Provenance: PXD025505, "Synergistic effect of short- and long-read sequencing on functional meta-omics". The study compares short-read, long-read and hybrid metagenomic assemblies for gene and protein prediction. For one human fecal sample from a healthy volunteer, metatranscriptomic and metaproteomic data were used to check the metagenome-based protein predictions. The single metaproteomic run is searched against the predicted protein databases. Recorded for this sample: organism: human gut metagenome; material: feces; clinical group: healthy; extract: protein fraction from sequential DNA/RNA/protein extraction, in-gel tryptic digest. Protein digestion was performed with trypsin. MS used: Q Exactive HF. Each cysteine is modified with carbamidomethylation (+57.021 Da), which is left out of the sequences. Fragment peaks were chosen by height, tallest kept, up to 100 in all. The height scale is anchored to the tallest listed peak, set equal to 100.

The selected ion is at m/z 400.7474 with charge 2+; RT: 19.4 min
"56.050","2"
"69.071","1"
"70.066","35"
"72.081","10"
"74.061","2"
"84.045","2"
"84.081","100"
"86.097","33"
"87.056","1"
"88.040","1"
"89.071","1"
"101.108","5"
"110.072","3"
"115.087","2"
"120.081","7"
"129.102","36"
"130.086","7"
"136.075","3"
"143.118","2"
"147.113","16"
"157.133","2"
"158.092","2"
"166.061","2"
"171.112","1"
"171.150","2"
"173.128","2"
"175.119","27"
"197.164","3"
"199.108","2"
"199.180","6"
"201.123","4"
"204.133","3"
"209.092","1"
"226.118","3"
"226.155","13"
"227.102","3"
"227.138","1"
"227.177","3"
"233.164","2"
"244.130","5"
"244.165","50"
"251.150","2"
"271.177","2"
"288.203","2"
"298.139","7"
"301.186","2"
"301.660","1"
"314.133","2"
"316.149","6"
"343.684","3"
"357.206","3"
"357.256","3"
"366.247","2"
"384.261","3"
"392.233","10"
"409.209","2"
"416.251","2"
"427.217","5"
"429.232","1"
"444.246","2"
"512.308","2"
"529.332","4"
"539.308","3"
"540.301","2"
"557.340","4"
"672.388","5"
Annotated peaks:
y1 +K 147.113
y2 +P 244.165
y3 +L 357.256
y6 +DSL 672.388
b2 +KD 244.130
b4 +SL 444.246
b5 +L 557.340
y1-H2O 129.102
y1-NH3 130.086
y2-H2O 226.155
y2-NH3 227.138
b2-H2O 226.118
b2-NH3 227.102
b3-NH3 314.133
b4-NH3 427.217
b5-H2O 539.308
b5-NH3 540.301
a1 101.108
a4 416.251
a5 529.332
prec-NH3++ 392.233
internal DSL-H2O 298.139
internal DSL 316.149
internal DSLL 429.232
immonium P 70.066
immonium K-NH3 84.081
immonium L/I 86.097
immonium D 88.040
Assignment: KDSLLPK, 0.95
Modified residues: none
Mass error: -0.1 ppm
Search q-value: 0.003
Measured neutral mass: 799.480 Da